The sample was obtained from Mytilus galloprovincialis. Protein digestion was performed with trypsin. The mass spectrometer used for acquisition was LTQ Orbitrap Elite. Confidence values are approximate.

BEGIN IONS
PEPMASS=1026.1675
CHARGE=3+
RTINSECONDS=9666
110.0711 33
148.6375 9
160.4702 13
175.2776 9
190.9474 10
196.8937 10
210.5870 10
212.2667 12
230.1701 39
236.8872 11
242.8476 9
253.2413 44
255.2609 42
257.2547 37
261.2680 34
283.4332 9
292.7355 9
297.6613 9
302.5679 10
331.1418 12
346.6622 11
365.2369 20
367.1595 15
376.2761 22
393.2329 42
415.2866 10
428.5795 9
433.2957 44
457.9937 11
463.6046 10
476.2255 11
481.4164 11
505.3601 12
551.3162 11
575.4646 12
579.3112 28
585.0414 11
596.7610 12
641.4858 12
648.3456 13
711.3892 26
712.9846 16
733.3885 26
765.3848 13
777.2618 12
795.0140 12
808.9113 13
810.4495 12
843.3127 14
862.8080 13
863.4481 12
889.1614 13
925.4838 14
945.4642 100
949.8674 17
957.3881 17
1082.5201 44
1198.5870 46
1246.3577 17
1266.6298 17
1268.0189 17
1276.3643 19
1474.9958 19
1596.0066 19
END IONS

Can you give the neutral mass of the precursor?
3075.481 Da, from (m/z − 1.00728) × 3.

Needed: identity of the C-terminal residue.
K, that is, lysine.

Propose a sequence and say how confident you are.
[TMT6plex]-YWPGPDHPENNLTQSWDVYDGK[TMT6plex]
Confidence: confident
Alternative assignments: none in contention

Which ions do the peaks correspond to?
ion	m/z
y1	376.28
y2	433.30
y4	711.39
y5	810.45
y6	925.48
y8	1198.59
b1	393.23
b2	579.31
b4	733.39
b6	945.46
b7	1082.52
y2-18	415.29
a1	365.24
a2	551.32
int(PGPD)	367.16
immonium H	110.07
intact tag	230.17